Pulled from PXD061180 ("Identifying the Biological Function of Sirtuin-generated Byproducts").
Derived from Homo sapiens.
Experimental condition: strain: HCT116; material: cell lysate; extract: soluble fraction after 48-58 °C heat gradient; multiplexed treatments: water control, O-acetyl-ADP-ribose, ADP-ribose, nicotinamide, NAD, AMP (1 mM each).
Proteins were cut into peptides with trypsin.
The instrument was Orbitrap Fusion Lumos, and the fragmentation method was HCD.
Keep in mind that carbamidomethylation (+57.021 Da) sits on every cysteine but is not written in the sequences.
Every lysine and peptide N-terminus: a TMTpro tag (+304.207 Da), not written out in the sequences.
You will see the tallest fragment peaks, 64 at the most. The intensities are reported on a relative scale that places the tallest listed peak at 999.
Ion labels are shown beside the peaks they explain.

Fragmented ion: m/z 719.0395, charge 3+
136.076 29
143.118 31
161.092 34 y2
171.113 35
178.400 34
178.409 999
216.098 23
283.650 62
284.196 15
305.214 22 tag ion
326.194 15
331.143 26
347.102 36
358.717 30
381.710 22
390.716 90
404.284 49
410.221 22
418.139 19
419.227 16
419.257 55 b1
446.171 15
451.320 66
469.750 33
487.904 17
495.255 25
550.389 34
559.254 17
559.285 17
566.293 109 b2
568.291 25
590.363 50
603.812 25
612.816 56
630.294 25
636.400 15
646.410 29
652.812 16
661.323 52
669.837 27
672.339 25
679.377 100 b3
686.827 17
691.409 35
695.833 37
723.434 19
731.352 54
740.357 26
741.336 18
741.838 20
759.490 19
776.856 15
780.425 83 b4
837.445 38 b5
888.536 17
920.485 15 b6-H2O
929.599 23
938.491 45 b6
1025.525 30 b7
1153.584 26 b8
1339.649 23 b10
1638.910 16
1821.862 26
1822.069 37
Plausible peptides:
1. NM[Oxidation]ITGTSQADCAVLIVAA 99%
Calculated mass: 2154.0985 Da; Mass error: -0.9 ppm; Intensity explained: 19%; Bonds covered: 10 of 17; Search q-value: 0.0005; Precursor neutral mass: 2154.097 Da; Order taken from the database: A9-D10, C11-V16